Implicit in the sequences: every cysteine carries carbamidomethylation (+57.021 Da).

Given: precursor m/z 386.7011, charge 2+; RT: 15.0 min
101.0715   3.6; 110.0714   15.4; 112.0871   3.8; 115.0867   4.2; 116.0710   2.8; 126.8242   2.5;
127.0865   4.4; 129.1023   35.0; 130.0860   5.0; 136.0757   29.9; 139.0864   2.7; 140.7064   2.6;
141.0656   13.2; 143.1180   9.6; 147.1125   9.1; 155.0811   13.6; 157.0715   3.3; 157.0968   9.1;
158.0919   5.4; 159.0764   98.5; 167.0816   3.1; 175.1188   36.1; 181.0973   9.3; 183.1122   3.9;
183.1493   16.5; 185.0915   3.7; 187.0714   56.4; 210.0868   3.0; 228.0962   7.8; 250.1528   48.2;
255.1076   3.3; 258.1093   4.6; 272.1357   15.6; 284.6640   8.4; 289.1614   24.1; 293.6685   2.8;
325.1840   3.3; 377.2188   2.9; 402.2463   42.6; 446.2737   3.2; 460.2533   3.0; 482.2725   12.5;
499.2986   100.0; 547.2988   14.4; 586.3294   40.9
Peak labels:
* 175.1188 = y1 +R
* 289.1614 = y2 +N
* 402.2463 = y3 +I
* 499.2986 = y4 +P
* 250.1528 = y4^2
* 586.3294 = y5 +S
* 293.6685 = y5^2
* 187.0714 = b2 +DA
* 158.0919 = y1-17
* 272.1357 = y2-17
* 482.2725 = y4-17
* 284.6640 = y5-18^2
* 159.0764 = a2
* 157.0968 = int. SP-28
* 167.0816 = int. SP-18
* 185.0915 = int. SP
* 325.1840 = int. PIN
* 112.0871 = immonium R-17
Top hit: DASPINR
Confidence: confident, 98%
Theoretical neutral mass: 771.3875 Da; Precursor mass error: +0.2 ppm; Matched intensity: 69%; Backbone bonds with an ion: 5 of 6; Protein match: Serine/threonine-protein kinase PRP4 homolog (PRP4K, Q13523); Location: 429-435; Order not shown by the fragments: D1-A2

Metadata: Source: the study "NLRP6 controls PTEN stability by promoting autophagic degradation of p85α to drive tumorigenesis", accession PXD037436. The origin of the sample is Homo sapiens. Conditions of this sample: treatment: Flag-p85α plasmid transfection; extract: anti-Flag immunoprecipitation, SDS-PAGE in-gel digest. Protein digestion was performed with trypsin. Instrument: Q Exactive, HCD.